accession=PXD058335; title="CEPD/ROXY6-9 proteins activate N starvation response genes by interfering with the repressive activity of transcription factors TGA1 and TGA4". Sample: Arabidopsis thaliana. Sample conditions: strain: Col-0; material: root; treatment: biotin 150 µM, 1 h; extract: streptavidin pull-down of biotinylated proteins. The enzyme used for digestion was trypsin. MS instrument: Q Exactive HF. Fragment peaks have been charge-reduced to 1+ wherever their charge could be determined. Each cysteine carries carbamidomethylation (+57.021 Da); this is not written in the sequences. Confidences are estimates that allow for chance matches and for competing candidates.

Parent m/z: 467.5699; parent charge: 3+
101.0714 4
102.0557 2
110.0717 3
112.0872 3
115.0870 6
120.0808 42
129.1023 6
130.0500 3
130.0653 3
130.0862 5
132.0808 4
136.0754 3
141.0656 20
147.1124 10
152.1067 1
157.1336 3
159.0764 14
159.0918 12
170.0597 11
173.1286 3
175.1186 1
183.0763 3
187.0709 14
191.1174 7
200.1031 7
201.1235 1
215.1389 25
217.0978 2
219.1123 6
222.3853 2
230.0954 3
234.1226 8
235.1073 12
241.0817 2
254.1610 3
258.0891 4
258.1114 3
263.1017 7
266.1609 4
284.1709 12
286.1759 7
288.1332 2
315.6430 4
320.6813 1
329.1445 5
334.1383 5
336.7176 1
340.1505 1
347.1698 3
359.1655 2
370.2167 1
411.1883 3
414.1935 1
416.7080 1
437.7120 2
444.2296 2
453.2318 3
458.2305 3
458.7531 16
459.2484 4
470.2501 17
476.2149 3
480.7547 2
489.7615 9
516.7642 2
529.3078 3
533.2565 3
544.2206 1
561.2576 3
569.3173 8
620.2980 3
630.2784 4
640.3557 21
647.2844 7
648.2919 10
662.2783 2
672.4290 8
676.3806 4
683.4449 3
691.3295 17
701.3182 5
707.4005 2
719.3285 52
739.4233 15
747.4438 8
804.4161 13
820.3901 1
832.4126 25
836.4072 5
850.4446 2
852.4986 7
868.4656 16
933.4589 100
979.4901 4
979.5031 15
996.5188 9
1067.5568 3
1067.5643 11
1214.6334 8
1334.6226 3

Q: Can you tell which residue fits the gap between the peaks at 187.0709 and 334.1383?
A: The spacing comes out at 147.0674. That corresponds to phenylalanine (F), residue mass 147.0684.

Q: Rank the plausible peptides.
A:
  ADFAQEVAVWHK, probability 99%

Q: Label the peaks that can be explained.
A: 101.0714: Imm-Q, 102.0557: Imm-E, 110.0717: Imm-H, 120.0808: Imm-F, 129.1023: y1-H2O, 130.0862: y1-NH3, 147.1124: y1, 159.0764: a2, 159.0918: Imm-W, 187.0709: b2, 266.1609: y2-H2O, 284.1709: y2, 320.6813: y5²⁺, 329.1445: internal AQE, 334.1383: b3, 347.1698: internal FAQ, 370.2167: y6²⁺, 470.2501: y3, 476.2149: internal FAQE, 489.7615: y8-H2O²⁺, 569.3173: y4, 640.3557: y5, 662.2783: b6, 739.4233: y6, 868.4656: y7, 979.5031: y8-NH3, 996.5188: y8, 1067.5643: y9, 1214.6334: y10

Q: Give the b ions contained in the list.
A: b2, b3 and b6.

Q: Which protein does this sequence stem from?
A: Serine/threonine-protein kinase 52 (CBC2, Q9FGB1), residues 129 to 140.